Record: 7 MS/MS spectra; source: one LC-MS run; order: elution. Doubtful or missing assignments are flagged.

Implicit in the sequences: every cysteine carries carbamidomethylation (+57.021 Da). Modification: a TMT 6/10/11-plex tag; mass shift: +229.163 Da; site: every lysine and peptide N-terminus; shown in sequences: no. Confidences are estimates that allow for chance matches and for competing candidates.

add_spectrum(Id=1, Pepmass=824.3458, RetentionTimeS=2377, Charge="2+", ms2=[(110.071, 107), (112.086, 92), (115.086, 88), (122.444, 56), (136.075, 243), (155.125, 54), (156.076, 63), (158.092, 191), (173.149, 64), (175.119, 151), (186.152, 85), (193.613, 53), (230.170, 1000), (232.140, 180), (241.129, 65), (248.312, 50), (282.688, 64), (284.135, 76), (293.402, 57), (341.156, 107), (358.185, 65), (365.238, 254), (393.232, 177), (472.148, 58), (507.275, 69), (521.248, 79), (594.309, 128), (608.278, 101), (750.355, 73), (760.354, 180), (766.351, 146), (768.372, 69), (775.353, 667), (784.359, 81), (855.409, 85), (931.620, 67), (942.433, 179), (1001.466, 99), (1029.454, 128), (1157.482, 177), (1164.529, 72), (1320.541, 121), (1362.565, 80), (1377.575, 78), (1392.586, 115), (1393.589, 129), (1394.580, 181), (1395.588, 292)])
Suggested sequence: YGGSSSSSSYGS[Phospho]GR
Posterior probability: 0.99
Alternatives: -
Mass error: -0.4 ppm
Explained peaks: immonium R-NH3 112.086; immonium Y 136.075; y1-NH3 158.092; y1 175.119; whole tag 230.170; y2 232.140; y4-H3PO4 358.185; a1 365.238; b1 393.232; b3 507.275; y5-H3PO4 521.248; b4 594.309; y6-H3PO4 608.278; b6-H2O 750.355; b6 768.372; p-H3PO4(2+) 775.353; b7 855.409; b8 942.433; y13-H3PO4 1157.482

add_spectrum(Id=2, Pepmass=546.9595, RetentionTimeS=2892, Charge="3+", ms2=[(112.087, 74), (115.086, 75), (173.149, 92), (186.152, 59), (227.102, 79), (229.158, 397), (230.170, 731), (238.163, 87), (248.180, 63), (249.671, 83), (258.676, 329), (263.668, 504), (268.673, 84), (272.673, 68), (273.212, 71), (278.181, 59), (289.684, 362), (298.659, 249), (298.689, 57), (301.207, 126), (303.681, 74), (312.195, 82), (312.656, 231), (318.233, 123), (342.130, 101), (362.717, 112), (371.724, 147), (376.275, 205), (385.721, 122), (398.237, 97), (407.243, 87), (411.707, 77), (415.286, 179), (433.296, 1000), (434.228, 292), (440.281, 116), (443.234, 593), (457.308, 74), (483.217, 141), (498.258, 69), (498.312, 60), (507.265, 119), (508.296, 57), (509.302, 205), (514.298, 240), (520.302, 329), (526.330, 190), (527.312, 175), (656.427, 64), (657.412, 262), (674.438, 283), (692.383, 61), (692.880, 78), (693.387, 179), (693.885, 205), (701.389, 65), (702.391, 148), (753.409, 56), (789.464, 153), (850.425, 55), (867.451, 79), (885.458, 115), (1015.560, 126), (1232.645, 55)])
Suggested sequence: ARS[Phospho]PEDQLGK
Posterior probability: 0.99
Alternatives: -
Mass error: +1.4 ppm
Species: Homo sapiens
Explained peaks: immonium R-NH3 112.087; internal PE 227.102; b2(2+) 229.158; whole tag 230.170; b3-H3PO4(2+) 263.668; a1 273.212; b1 301.207; b4-H3PO4(2+) 312.195; b3(2+) 312.656; internal PED 342.130; y1 376.275; y2-H2O 415.286; y2 433.296; b6-H3PO4(2+) 434.228; b2-NH3 440.281; b2 457.308; b6(2+) 483.217; b7-H3PO4(2+) 498.258; p-H3PO4(3+) 514.298; b3-H3PO4 526.330; y4-H2O 656.427; y4-NH3 657.412; y4 674.438; y5 789.464; b6-H3PO4 867.451; y7 1015.560

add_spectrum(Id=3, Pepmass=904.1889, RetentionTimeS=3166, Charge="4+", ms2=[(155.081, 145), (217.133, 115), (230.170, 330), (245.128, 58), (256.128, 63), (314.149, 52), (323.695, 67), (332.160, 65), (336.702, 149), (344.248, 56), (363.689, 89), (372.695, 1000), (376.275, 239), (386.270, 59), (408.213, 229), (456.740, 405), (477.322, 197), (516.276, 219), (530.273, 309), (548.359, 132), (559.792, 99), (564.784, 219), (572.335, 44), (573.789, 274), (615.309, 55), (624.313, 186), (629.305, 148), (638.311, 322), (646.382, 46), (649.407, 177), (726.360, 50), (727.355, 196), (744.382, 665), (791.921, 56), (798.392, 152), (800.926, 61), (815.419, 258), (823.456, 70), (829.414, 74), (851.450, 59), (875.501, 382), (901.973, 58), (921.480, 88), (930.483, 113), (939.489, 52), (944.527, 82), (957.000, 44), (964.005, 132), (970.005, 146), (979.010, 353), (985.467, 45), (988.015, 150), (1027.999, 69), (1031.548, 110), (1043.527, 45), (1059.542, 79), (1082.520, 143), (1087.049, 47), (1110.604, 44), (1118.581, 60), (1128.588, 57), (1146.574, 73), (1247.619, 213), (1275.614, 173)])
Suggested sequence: GSVAQWSLPTSSTLGTDSWM[Oxidation]LGSPEESTATQR picked at isotope +1
Posterior probability: 0.45
Alternatives: EAM[Oxidation]RYEHCSLFSSEEPNRAWVHFEK (confidence 0.15)
Another sequence also explains some of the peaks.
Explained peaks for the first candidate: whole tag 230.170; y12-H2O(2+) 629.305; y12(2+) 638.311; y12 1275.614

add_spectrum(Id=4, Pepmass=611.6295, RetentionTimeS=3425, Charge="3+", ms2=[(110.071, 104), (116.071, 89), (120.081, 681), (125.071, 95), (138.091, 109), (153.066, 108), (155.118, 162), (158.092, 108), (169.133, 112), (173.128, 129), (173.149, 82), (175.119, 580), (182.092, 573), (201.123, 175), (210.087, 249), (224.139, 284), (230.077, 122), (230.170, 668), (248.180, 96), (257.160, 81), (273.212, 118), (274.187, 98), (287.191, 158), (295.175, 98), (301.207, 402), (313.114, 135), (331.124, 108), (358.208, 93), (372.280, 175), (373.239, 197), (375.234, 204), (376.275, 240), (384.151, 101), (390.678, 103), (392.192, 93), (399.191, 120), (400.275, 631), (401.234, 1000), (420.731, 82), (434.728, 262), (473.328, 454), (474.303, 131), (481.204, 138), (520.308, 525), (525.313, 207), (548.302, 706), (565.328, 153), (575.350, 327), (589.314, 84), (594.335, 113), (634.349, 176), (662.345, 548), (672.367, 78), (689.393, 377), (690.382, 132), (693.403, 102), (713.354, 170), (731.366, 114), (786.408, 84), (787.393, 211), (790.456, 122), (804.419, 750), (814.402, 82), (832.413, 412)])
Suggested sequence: GNFNST[Phospho]VN[Deamidated]NTVTVR
Posterior probability: 0.80
Alternatives: GNFNST[Phospho]VNN[Deamidated]TVTVR (confidence 0.10)
Species: Homo sapiens
Explained peaks for the first candidate: immonium F 120.081; y1-NH3 158.092; internal TV-CO 173.128; y1 175.119; internal TV 201.123; internal N[Deamidated]N 230.077; whole tag 230.170; y2-NH3 257.160; y2 274.187; b1 287.191; internal N[Deamidated]NT-H2O 313.114; internal N[Deamidated]NT 331.124; y3-NH3 358.208; a2 373.239; y3 375.234; b2 401.234; y4 474.303; a3 520.308; b3 548.302; y5 575.350; a4 634.349; b4 662.345; y6-NH3 672.367; y6 689.393; b5-H2O 731.366; y7-H2O 786.408; y7-NH3 787.393; y7 804.419; b6-H3PO4 832.413

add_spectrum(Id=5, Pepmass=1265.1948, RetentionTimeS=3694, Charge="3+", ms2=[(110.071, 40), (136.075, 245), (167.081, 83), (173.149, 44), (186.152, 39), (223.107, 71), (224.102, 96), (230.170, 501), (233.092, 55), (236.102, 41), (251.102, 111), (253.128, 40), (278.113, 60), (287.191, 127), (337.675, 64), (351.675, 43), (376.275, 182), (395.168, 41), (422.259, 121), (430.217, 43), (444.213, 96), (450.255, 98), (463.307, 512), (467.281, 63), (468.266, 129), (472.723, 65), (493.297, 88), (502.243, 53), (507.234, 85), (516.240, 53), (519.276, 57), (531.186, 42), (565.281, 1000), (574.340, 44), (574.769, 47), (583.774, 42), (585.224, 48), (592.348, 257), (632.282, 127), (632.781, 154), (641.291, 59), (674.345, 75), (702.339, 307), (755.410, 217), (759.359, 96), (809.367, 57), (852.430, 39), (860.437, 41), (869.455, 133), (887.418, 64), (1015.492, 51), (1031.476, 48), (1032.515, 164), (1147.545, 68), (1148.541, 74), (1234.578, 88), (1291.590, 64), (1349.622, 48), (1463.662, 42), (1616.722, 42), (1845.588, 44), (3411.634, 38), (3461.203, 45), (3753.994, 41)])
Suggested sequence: GYN[Deamidated]HGQGS[Phospho]YSYSNSYNSPGGGGGSDYNYESK picked at isotope +1
Posterior probability: 0.90
Alternatives: -
Species: Homo sapiens
Explained peaks: immonium H 110.071; immonium Y 136.075; internal YS-CO 223.107; whole tag 230.170; internal YS-H2O 233.092; internal YS 251.102; internal YN 278.113; b1 287.191; b4(2+) 351.675; y1 376.275; a2 422.259; b6(2+) 444.213; b2 450.255; y2 463.307; b7(2+) 472.723; b8-H3PO4(2+) 507.234; b3 565.281; y3-H2O 574.340; y3 592.348; b10-H3PO4(2+) 632.282; b10-H3PO4(2+) M+1 632.781; a4 674.345; b4 702.339; y4 755.410; b5 759.359; y5-NH3 852.430; y5 869.455; b6 887.418; y6-NH3 1015.492; y6 1032.515; y7 1147.545; y7 M+1 1148.541; y8 1234.578; y9 1291.590; y14 1616.722

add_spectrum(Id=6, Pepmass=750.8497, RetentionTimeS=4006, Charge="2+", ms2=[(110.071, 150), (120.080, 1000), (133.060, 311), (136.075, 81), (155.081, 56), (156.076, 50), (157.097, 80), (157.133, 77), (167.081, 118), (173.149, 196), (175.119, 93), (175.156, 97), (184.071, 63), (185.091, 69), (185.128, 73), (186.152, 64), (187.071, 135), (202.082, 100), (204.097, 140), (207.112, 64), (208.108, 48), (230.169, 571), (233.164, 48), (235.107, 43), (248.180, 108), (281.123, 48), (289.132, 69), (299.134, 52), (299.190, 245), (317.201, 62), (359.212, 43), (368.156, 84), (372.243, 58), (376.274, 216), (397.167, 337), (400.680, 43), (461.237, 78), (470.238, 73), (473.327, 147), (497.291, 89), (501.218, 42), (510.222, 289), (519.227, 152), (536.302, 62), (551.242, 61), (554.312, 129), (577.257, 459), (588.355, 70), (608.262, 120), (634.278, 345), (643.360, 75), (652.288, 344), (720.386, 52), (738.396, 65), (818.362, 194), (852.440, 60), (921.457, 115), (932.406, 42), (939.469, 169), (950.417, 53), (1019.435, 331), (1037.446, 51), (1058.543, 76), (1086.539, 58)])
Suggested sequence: S[Phospho]PTGPSNSFLAN
Posterior probability: 0.98
Alternatives: -
Mass error: -0.8 ppm
Species: Homo sapiens
Explained peaks: immonium F 120.080; y1 133.060; internal GP 155.081; internal PS-CO 157.097; internal LA-CO 157.133; internal PS-H2O 167.081; internal SN-H2O 184.071; internal PS 185.091; internal LA 185.128; y2-NH3 187.071; internal SN 202.082; y2 204.097; internal SF-CO 207.112; whole tag 230.169; internal SF 235.107; internal PSN-H2O 281.123; internal PSN 299.134; b1 397.167; b3-H3PO4 497.291; b4-H3PO4 554.312; b3-H2O 577.257; b4-H2O 634.278; b4 652.288; b6-H3PO4 738.396; b6-H2O 818.362; b7-H3PO4 852.440; b7-H2O 932.406; b8-H3PO4 939.469; b7 950.417; b8-H2O 1019.435; b8 1037.446; b9-H3PO4 1086.539

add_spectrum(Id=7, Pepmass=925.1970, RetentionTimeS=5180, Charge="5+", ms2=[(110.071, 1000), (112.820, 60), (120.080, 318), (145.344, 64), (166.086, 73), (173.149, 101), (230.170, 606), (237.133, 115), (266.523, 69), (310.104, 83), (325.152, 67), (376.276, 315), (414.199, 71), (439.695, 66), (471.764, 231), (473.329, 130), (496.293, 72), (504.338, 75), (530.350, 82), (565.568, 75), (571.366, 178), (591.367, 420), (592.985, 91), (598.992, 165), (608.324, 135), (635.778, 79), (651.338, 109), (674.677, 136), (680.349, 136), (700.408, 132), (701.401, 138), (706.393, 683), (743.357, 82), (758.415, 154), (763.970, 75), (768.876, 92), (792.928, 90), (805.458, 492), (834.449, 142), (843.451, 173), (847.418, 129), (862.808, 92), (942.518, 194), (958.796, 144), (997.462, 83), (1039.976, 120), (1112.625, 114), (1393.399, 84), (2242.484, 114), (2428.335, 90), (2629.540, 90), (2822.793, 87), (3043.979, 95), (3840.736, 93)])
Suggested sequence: ILDELDKDDS[Phospho]THES[Phospho]LS[Phospho]QES[Phospho]ESEEDGIHVDSQK
Posterior probability: 0.20
Alternatives: ILDELDKDDS[Phospho]THES[Phospho]LSQES[Phospho]ES[Phospho]EEDGIHVDSQK (confidence 0.20); ILDELDKDDS[Phospho]THES[Phospho]LS[Phospho]QESES[Phospho]EEDGIHVDSQK (confidence 0.20); ILDELDKDDS[Phospho]THESLS[Phospho]QES[Phospho]ES[Phospho]EEDGIHVDSQK (confidence 0.15)
The site of the modification is ambiguous.
Explained peaks for the first candidate: immonium H 110.071; whole tag 230.170; internal HV 237.133; y1 376.276; y6(2+) 471.764; y2 504.338; b3 571.366; y3 591.367; b4 700.408; internal LDKD 701.401; y4 706.393; b9(2+) 758.415; b10-H3PO4(2+) 792.928; y5 805.458; b11-H3PO4(2+) 843.451; y6 942.518; y8 1112.625

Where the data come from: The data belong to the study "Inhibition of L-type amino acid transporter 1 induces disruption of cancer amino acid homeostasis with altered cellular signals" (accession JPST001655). The biological material was derived from Homo sapiens. The sample: material: biliary tract cancer cells; strain: KKU-100; time: 15 min; extract: Fe(III)-IMAC phosphopeptide enrichment. Digestion protease: trypsin. MS instrument: Q Exactive.